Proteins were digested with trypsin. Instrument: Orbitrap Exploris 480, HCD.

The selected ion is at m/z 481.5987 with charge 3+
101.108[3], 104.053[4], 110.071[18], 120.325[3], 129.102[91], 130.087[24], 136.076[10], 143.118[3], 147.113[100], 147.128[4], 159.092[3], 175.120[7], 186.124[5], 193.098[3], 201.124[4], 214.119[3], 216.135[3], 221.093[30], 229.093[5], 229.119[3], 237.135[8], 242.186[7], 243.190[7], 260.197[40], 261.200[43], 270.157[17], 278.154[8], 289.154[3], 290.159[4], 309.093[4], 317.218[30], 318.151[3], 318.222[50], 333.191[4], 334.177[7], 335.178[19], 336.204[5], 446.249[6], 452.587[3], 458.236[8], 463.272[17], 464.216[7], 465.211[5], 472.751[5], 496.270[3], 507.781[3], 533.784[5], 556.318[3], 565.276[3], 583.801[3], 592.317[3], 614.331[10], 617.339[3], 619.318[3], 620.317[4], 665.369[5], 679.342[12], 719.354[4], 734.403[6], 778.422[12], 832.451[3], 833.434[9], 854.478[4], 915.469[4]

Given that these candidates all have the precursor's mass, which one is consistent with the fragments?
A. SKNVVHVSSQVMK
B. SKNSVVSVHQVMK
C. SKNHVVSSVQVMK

A
The b and y ion matches total 13 for A, 5 for B and 8 for C.

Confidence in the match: firm
Peaks accounted for: Imm-K 101.11 | Imm-M 104.05 | Imm-H 110.07 | y1-H2O 129.10 | y1-NH3 130.09 | y1 147.11 | b2 216.14 | y2 278.15 | b6 2+ 333.19 | internal-VVH 336.20 | y12 3+ 452.59 | y8 2+ 458.24 | y9 2+ 507.78 | b10 2+ 533.78 | y5 592.32 | y11 2+ 614.33 | b6 665.37 | y6 679.34 | y7 778.42 | y8 915.47